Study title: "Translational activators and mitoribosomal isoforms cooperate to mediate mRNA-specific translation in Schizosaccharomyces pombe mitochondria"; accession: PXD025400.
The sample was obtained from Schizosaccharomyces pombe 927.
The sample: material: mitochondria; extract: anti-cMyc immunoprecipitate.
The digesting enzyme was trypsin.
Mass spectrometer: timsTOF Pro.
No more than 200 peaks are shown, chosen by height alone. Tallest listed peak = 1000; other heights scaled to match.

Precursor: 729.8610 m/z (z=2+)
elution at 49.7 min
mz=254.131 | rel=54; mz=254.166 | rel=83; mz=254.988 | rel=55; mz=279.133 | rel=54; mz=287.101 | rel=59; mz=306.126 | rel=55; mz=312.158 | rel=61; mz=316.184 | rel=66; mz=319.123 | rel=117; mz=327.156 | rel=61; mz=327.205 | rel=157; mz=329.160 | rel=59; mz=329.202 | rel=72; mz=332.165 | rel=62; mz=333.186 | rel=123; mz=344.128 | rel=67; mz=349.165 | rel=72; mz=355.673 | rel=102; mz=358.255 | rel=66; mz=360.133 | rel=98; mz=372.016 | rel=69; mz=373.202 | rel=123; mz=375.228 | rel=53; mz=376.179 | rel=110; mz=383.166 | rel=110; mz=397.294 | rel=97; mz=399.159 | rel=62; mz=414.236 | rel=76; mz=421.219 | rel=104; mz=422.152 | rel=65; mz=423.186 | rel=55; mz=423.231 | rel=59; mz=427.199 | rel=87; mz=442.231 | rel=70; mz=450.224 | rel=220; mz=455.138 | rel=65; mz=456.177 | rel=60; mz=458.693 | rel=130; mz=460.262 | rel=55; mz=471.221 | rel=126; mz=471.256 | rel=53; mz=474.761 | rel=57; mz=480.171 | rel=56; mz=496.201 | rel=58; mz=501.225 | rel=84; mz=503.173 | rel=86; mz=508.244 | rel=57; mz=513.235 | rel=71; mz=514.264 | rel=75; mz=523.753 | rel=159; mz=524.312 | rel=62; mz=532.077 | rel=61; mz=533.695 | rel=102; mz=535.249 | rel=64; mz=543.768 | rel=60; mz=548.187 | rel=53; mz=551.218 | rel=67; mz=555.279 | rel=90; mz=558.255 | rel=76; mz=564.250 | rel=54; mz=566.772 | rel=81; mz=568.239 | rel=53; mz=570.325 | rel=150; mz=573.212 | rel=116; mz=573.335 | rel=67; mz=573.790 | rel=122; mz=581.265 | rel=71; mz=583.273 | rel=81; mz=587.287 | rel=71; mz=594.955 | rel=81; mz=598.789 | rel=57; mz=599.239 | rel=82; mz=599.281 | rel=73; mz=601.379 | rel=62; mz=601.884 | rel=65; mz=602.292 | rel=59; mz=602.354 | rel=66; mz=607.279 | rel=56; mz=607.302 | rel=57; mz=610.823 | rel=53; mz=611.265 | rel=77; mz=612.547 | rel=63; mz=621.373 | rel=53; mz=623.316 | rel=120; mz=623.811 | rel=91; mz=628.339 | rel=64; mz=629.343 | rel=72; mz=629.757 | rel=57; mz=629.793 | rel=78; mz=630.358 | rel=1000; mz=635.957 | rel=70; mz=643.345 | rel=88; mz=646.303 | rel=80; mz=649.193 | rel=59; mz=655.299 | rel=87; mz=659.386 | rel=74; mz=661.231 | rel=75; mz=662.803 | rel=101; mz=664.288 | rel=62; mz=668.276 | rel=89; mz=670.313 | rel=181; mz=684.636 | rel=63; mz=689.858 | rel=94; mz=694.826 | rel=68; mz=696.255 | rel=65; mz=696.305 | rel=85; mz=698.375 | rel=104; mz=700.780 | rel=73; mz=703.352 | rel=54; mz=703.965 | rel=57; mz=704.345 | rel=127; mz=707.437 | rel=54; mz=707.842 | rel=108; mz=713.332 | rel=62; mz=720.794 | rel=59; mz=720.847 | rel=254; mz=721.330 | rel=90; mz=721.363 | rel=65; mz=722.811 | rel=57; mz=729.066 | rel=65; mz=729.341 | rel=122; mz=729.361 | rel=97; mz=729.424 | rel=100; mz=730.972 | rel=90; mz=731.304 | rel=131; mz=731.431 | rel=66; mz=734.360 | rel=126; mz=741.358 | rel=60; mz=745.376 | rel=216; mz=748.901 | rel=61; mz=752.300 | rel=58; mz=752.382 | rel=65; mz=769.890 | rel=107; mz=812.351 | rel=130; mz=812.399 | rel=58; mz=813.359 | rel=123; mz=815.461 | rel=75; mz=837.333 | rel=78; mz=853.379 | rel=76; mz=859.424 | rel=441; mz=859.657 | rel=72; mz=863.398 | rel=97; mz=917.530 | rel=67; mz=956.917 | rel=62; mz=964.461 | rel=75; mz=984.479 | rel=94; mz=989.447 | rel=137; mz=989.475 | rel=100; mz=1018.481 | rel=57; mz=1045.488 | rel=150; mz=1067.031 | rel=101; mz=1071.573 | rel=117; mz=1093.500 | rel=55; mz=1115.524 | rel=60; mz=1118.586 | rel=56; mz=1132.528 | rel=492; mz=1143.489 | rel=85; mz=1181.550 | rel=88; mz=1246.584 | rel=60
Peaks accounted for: y3 (333.186); y6 (630.358); y7 (745.376); y7(2+) (373.202); y8 (859.424); y10 (1045.488); y11 (1132.528); y11(2+) (566.772); y12(2+) (623.316); b3 (327.205); b4 (414.236); b5 (471.256); y8-H2O(2+) (421.219); y11-NH3(2+) (558.255); b6-NH3 (583.273); b8-NH3 (812.351); parent-H2O(2+) (720.847); parent-NH3(2+) (721.363); internal-ENDP (456.177); b8-NH3 iso1 (813.359)
Call: VNLSGENDPSLASR - 0.99
Modifications: none | Chemical formula: C59H99N19O24 | Share of listed intensity explained: 26% | Bond coverage: 8 of 13 | Protein's organism: Schizosaccharomyces pombe | Observed mass: 1457.707 Da | Residues the ladder does not order: V1-N2, P9-L11, A12-R14